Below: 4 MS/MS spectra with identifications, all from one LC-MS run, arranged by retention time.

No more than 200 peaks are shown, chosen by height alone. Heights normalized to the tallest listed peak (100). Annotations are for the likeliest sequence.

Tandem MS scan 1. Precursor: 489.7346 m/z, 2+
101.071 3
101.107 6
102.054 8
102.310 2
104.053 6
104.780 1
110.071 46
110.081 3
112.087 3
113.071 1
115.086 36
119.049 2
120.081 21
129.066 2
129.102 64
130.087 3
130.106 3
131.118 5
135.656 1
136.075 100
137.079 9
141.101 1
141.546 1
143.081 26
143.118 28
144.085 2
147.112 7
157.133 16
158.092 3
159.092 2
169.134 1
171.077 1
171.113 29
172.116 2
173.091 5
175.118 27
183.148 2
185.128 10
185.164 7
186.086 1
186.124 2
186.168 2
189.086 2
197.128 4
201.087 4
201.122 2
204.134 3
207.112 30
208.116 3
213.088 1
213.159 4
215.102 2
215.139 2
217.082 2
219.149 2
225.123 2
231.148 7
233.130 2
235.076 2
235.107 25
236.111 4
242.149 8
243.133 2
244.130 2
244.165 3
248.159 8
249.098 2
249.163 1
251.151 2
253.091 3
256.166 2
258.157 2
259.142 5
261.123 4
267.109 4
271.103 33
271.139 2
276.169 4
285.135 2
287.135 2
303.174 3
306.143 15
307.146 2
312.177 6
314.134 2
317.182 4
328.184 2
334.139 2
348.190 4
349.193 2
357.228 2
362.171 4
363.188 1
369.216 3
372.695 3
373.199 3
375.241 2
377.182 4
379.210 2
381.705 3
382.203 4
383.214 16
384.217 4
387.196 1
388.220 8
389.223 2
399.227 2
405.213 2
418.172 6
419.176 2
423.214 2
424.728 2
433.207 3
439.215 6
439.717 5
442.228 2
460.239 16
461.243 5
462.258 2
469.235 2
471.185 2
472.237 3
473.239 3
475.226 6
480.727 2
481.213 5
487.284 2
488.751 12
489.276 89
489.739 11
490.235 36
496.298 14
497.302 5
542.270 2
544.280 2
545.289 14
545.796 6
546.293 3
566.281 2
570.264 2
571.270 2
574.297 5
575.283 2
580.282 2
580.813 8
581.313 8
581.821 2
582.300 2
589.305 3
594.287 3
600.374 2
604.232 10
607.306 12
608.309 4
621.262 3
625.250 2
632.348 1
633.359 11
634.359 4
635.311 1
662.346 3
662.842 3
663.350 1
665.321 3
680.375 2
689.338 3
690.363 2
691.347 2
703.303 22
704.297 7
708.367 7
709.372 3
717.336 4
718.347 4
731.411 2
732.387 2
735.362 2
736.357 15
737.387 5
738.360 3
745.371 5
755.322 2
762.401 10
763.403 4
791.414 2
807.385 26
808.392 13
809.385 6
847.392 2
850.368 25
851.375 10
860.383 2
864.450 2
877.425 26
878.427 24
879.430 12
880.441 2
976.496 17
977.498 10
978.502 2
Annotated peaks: y2 +HD at 271.103 | y3 +F at 418.172 | y5 +DA at 604.232 | y6 +V at 703.303 | y7 +F at 850.368 | b2 +KF at 276.169 | b3 +V at 375.241 | b6 +DAF at 708.367 | b7++ +H at 423.214 | y2-H2O at 253.091 | b2-H2O at 258.157 | b2-NH3 at 259.142 | b3-H2O at 357.228 | b4-NH3 at 473.239 | b5-NH3 at 544.280 | b6-H2O at 690.363 | b6-NH3 at 691.347 | a1 at 101.107 | a6 at 680.375 | parent-H2O++ at 480.727 | imm(H) at 110.071 | imm(F) at 120.081 | y3 M+1 at 419.176 | b6 M+1 at 709.372 | y7 M+1 at 851.375
Top hit: KFVDAFHD [90%]
Calculated monoisotopic mass: 977.4607 Da | Intensity explained: 15%
Probable second peptide in the scan: VAAEFPDTK, charge 2, m/z 489.25; its peaks: y1 at 147.112 | b2 at 171.113 | b3 at 242.149 | y2 at 248.159 | y3 at 363.188 | y4 at 460.239 | y5 at 607.306 | y7 at 807.385 | y8 at 878.427

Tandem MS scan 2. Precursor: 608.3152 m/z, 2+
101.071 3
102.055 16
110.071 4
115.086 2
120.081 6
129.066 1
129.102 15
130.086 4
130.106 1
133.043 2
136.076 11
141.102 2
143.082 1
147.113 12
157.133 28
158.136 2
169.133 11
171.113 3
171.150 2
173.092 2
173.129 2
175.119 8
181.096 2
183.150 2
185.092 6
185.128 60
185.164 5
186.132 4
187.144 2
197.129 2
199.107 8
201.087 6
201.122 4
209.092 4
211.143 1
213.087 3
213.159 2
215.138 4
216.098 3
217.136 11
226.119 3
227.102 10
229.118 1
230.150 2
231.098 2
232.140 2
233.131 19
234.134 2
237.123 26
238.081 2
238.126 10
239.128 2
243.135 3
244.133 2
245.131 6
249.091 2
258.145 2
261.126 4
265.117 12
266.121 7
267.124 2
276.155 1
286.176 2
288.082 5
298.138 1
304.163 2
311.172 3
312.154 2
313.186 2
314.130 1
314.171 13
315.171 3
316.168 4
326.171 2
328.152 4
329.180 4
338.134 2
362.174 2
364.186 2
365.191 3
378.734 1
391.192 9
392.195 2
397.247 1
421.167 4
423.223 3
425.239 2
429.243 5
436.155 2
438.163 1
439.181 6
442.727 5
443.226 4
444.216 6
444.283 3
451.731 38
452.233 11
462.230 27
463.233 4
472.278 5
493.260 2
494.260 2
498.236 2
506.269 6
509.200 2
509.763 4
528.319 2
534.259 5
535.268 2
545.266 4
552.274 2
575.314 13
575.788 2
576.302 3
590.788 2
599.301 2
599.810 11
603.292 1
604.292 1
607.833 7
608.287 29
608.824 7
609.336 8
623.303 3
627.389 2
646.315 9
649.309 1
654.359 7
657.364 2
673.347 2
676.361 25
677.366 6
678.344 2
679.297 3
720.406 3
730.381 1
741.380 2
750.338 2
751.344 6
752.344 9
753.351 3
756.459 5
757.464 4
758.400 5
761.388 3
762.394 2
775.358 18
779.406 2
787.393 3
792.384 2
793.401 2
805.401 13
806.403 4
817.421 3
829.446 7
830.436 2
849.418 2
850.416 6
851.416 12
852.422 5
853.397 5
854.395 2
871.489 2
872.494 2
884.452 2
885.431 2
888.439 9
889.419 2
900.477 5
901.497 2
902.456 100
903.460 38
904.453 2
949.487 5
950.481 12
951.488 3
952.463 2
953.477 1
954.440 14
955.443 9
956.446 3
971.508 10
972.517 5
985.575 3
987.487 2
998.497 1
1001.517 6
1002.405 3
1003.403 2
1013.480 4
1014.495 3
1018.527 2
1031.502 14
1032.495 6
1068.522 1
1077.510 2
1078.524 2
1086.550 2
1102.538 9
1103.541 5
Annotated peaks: y1 +R at 175.119 | y2 +E at 304.163 | y3 +S at 391.192 | y4 +A at 462.230 | y5 +I at 575.314 | y6 +T at 676.361 | y7 +E at 805.401 | y8 +P at 902.456 | y8++ at 451.731 | y9 +E at 1031.502 | y10 +A at 1102.538 | b2 +LA at 185.128 | b3 +E at 314.171 | y4-H2O at 444.216 | y7-H2O at 787.393 | y8-H2O at 884.452 | y8-NH3 at 885.431 | y8-H2O++ at 442.727 | y9-H2O at 1013.480 | b6-H2O at 623.303 | a2 at 157.133 | a3 at 286.176 | internal AE-CO at 173.092 | internal TI-CO at 187.144 | internal TI-H2O at 197.129 | internal EP-CO at 199.107 | internal AE at 201.087 | internal EP-H2O at 209.092 | internal ET-H2O at 213.087 | internal TI at 215.138 | internal EP at 227.102 | internal ET at 231.098 | internal AEP at 298.138 | internal PET at 328.152 | internal PETIAS at 599.301 | imm(E) at 102.055 | a2 M+1 at 158.136 | b2 M+1 at 186.132 | b3 M+1 at 315.171 | y3 M+1 at 392.195 | y8-H2O++ M+1 at 443.226 | y8++ M+1 at 452.233 | y4 M+1 at 463.233 | y6 M+1 at 677.366 | y7 M+1 at 806.403 | y8 M+1 at 903.460 | y10 M+1 at 1103.541
Top hit: LAEPETIASER [99%]
Calculated monoisotopic mass: 1214.6143 Da | Intensity explained: 45%
Probable second peptide in the scan: DGDLYPQPANK, charge 2, m/z 609.29; its peaks: y1 at 147.113 | b3 at 288.082 | y4 at 429.243 | y6 at 654.359 | y7 at 817.421

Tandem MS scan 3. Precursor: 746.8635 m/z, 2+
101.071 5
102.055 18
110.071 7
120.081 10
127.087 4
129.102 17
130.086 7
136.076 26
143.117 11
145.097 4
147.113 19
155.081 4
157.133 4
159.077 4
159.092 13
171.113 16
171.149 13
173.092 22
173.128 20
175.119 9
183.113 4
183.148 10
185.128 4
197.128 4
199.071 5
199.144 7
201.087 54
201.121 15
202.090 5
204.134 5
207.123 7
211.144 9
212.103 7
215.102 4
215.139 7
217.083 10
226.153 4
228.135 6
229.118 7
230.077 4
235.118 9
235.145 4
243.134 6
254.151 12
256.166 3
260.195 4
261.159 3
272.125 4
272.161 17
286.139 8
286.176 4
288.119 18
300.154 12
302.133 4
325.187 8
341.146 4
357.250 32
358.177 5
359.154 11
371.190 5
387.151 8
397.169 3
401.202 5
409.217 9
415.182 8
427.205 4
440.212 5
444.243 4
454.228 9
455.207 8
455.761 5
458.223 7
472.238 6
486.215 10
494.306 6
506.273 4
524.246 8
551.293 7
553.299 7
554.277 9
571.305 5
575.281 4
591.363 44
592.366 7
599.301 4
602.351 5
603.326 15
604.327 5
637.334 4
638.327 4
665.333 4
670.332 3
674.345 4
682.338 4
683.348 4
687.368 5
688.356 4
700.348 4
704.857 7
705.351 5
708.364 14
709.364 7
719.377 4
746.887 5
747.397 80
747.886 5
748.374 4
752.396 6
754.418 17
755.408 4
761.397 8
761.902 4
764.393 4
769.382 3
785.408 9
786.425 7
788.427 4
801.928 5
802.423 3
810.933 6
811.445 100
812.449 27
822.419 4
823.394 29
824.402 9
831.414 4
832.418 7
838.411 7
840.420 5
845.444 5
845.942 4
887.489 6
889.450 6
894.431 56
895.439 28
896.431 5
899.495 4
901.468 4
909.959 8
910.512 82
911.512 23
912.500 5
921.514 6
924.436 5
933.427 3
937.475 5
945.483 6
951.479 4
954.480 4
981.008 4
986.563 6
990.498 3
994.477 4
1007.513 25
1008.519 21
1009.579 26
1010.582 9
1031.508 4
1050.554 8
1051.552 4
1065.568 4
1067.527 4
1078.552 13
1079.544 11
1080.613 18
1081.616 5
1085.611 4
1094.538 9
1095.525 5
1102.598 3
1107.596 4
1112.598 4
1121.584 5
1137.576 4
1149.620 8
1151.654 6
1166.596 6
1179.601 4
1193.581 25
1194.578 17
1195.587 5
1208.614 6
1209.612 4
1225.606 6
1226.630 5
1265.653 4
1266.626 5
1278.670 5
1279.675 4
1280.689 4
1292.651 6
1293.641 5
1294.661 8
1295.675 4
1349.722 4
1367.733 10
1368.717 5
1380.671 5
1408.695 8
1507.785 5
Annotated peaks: y1 +R at 175.119 | y3 +YA at 409.217 | y4 +D at 524.246 | y5 +L at 637.334 | y6 +A at 708.364 | y7 +D at 823.394 | y8 +A at 894.431 | y9 +L at 1007.513 | y10 +A at 1078.552 | y11 +D at 1193.581 | y12 +V at 1292.651 | b2 +AE at 201.087 | b3 +V at 300.154 | b4 +D at 415.182 | b5 +A at 486.215 | b6 +L at 599.301 | b7 +A at 670.332 | y9-NH3 at 990.498 | b4-H2O at 397.169 | b10-H2O at 951.479 | a2 at 173.092 | a3 at 272.161 | a5 at 458.223 | internal ALA at 256.166 | internal VDA at 286.139 | internal DALA at 371.190 | imm(E) at 102.055 | imm(Y) at 136.076 | b2 M+1 at 202.090 | y6 M+1 at 709.364 | y7 M+1 at 824.402 | y8 M+1 at 895.439 | y9 M+1 at 1008.519 | y11 M+1 at 1194.578 | y11 M+2 at 1195.587
Top hit: AEVDALADALDYAR [99%]
Calculated monoisotopic mass: 1491.7205 Da | Intensity explained: 26%
Probable second peptide in the scan: LGTAEVESALVSHNLVSEAAVVGYPHPIK, charge 4, m/z 747.65; its peaks: y1 at 147.113 | b2 at 171.113 | y2 at 260.195 | y3 at 357.250 | b5 at 472.238 | y4 at 494.306 | b6 at 571.305 | y5 at 591.363 | b7 at 700.348 | y7 at 811.445 | y8 at 910.512 | y9 at 1009.579 | y10 at 1080.613 | y11 at 1151.654 | b13 at 1294.661 | y13 at 1367.733

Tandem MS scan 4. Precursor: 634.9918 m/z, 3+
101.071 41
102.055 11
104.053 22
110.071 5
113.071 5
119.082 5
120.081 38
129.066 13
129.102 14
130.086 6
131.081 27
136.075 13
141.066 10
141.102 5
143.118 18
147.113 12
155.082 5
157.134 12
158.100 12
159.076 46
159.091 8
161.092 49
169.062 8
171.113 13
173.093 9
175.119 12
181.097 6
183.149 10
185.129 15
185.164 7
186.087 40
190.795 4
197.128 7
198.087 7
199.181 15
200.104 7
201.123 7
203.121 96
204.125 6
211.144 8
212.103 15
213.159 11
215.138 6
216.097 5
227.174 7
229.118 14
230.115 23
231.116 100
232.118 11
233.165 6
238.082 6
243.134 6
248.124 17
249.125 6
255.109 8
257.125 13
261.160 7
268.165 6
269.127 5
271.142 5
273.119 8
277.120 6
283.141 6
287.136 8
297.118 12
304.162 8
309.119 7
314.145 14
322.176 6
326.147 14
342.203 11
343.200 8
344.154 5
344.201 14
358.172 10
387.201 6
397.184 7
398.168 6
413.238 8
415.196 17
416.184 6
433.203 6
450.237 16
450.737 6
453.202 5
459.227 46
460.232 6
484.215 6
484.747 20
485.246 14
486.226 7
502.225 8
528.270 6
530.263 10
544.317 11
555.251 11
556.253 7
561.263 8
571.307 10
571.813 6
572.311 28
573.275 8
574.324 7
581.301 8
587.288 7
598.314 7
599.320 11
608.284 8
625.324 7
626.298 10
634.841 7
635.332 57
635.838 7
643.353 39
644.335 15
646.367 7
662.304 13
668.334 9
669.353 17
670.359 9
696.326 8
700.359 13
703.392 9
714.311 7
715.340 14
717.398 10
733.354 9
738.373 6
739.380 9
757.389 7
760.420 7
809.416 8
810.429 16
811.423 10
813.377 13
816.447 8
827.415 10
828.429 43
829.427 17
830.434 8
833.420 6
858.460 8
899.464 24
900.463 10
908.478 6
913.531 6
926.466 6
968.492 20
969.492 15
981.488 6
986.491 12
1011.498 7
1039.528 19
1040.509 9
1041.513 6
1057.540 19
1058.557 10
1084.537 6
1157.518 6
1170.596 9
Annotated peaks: y2 +AA at 161.092 | y3 +S at 248.124 | y5 +GQ at 433.203 | y6 +Q at 561.263 | y7 +T at 662.304 | y8 +A at 733.354 | b2 +MV at 231.116 | b3 +L at 344.201 | b4 +D at 459.227 | b5 +I at 572.311 | b6 +A at 643.353 | b8 +GQ at 828.429 | b9 +A at 899.464 | b10 +S at 986.491 | b11 +A at 1057.540 | y3-H2O at 230.115 | y4-H2O at 358.172 | y5-H2O at 415.196 | y5-NH3 at 416.184 | y8-H2O at 715.340 | b10-H2O at 968.492 | b11-H2O at 1039.528 | b11-NH3 at 1040.509 | a2 at 203.121 | a5 at 544.317 | internal AG at 129.066 | internal AS-CO at 131.081 | internal AS-H2O at 141.066 | internal AT-H2O at 155.082 | internal IA-CO at 157.134 | internal AS at 159.076 | internal AT at 173.093 | internal IA at 185.129 | internal VL-CO at 185.164 | internal GQ at 186.087 | internal QS-H2O at 198.087 | internal QA at 200.104 | internal LD-CO at 201.123 | internal VL at 213.159 | internal QS at 216.097 | internal LD at 229.118 | internal GQS-H2O at 255.109 | internal AGQ at 257.125 | internal QAS-H2O at 269.127 | internal GQS at 273.119 | internal QAS at 287.136 | internal QGQ at 314.145 | internal LDI at 342.203 | internal ASAL at 343.200 | internal GQAS at 344.154 | internal LDIA at 413.238 | imm(Q) at 101.071 | imm(M) at 104.053 | a2 M+1 at 204.125 | b2 M+1 at 232.118 | y3 M+1 at 249.125 | b4 M+1 at 460.232 | b8 M+1 at 829.427 | b8 M+2 at 830.434 | b9 M+1 at 900.463 | b10-H2O M+1 at 969.492 | b11-NH3 M+1 at 1041.513
Top hit: MVLDIAGQASALATQGQSAA [99%]
Calculated monoisotopic mass: 1901.9517 Da | Intensity explained: 55% | From protein: alcohol dehydrogenase (adhA, Q1M8J4)

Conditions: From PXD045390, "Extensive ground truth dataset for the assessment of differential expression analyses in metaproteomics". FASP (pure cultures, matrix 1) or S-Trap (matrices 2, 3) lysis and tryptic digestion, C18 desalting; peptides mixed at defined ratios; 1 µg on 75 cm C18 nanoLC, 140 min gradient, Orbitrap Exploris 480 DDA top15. Peptides were produced with trypsin as the protease. How were the spectra acquired? On Orbitrap Exploris 480, using HCD.